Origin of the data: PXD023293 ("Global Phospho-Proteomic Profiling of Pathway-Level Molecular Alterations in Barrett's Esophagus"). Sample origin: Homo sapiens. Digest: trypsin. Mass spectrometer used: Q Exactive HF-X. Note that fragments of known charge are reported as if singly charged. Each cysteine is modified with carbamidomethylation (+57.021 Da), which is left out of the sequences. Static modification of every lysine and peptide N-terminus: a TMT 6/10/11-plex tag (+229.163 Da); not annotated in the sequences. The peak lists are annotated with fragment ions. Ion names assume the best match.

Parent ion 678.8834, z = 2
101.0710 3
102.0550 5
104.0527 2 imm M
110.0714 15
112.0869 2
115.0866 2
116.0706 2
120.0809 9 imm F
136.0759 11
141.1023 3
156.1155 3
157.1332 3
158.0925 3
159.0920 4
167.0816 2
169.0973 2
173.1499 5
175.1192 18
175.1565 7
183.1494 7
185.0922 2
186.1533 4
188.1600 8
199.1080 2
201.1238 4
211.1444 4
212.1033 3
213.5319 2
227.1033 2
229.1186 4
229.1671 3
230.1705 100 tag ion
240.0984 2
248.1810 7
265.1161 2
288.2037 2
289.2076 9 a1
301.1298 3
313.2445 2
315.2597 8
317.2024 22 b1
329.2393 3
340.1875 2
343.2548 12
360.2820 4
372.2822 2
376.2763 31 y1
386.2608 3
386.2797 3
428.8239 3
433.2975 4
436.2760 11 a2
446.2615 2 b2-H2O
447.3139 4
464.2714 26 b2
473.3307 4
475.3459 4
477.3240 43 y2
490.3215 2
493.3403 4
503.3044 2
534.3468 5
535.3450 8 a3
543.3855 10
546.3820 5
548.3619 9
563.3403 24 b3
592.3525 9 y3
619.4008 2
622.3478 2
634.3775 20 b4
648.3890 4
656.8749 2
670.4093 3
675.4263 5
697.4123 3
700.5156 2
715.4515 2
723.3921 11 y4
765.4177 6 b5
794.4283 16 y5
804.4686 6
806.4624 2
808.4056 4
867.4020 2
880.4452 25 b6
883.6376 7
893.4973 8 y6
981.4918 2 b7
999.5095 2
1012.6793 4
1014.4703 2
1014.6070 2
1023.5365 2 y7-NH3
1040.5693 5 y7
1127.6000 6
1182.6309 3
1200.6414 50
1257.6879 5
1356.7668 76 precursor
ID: SFVAMDTK
Posterior probability: 99%
Modified residues: only the fixed ones
Precursor error: -0.2 ppm
Intensity explained: 56%
Bond coverage: 7 of 7
Protein: von Willebrand factor A domain-containing protein 8 (VWA8, A3KMH1)
Protein positions: 1880-1887
Taxon: Homo sapiens